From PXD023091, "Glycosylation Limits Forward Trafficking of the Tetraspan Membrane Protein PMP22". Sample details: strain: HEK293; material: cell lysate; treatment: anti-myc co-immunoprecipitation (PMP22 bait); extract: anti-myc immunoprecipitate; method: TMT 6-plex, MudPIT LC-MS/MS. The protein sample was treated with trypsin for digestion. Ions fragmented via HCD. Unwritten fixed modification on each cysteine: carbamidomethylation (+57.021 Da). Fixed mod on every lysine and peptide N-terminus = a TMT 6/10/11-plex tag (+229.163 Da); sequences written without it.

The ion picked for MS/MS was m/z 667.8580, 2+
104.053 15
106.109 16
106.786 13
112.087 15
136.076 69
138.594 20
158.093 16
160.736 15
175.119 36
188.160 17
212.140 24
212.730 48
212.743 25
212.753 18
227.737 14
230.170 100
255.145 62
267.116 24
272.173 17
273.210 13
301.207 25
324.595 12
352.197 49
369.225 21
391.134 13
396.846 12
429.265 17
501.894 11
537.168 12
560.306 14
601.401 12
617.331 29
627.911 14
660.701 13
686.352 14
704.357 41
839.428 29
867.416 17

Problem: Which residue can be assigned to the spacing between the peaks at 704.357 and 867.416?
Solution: Spacing 163.059 -> tyrosine (Y), residue mass 163.063.

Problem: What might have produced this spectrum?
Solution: AAGMGSYVPPR
ID confidence: 99%

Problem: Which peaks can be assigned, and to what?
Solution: cleaved tag = 230.170, Imm-Y = 136.076, y2-17 = 255.145, y3-17 = 352.197, b6 = 704.357, y1 = 175.119, a7 = 839.428, b5 = 617.331, b1 = 301.207, y3 = 369.225, b7 = 867.416, y2 = 272.173, b3 = 429.265, y1-17 = 158.093, Imm-R-17 = 112.087, Imm-M = 104.053, b4 = 560.306, b6-18 = 686.352, a1 = 273.210

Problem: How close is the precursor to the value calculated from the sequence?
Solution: m/z calculated: 667.8580. Resulting error: -0.1 ppm.

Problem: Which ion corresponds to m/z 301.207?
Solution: For m/z 301.207, the assignment is b1: the first residue (A), charge 1+.